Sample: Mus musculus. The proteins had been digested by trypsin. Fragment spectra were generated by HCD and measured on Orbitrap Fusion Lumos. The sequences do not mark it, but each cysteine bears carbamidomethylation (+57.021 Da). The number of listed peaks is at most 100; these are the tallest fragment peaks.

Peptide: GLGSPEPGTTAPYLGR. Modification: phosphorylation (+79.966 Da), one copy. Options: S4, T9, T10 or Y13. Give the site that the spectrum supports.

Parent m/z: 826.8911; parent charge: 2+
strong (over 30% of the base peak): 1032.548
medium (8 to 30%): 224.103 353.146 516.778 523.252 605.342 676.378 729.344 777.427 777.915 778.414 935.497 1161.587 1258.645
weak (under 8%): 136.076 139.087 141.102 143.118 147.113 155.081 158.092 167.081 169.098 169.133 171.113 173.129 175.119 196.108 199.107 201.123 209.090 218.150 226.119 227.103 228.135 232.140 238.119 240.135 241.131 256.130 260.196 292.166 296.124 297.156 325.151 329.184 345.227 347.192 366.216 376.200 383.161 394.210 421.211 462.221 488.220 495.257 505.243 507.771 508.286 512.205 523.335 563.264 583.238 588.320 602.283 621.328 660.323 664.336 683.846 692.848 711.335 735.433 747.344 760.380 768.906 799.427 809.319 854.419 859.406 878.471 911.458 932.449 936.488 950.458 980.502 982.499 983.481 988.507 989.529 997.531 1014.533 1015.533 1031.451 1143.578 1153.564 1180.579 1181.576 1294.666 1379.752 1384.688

The modified site is S4, giving GLGS(ph)PEPGTTAPYLGR. ion(s): y10 at 1032.548, y11 at 1161.587 and y12 at 1258.645 | fits: S4 | does not fit: T9. It is S4, and not T10, that fits y7 at 777.427, y10 at 1032.548 and y12 at 1258.645. y5 at 605.342, y7 at 777.427 and y10 at 1032.548 will fit S4 but will not fit Y13.

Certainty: 0.99
Fragment matches:
| m/z | ion |
|---|---|
| 175.119 | y1 |
| 232.140 | y2 |
| 345.227 | y3 |
| 508.286 | y4 |
| 605.342 | y5 |
| 676.378 | y6 |
| 777.427 | y7 |
| 878.471 | y8 |
| 935.497 | y9 |
| 1032.548 | y10 |
| 516.778 | y10++ |
| 1161.587 | y11 |
| 1258.645 | y12 |
| 171.113 | b2 |
| 228.135 | b3 |
| 158.092 | y1-NH3 |
| 588.320 | y5-NH3 |
| 1014.533 | y10-H2O |
| 507.771 | y10-H2O++ |
| 1143.578 | y11-H2O |
| 664.336 | y13-H3PO4++ |
| 1384.688 | y14-H3PO4 |
| 692.848 | y14-H3PO4++ |
| 297.156 | b4-H3PO4 |
| 394.210 | b5-H3PO4 |
| 523.252 | b6-H3PO4 |
| 950.458 | b11-H3PO4 |
| 143.118 | a2 |
| 141.102 | int(AP-CO) |
| 155.081 | int(PG) |
| 169.098 | int(AP) |
| 199.107 | int(PE-CO) |
| 209.090 | int(PE-H2O) |
| 227.103 | int(PE) |
| 238.119 | int(PGT-H2O) |
| 256.130 | int(PGT) |
| 136.076 | immonium Y |
| 1015.533 | y10-H2O 13C |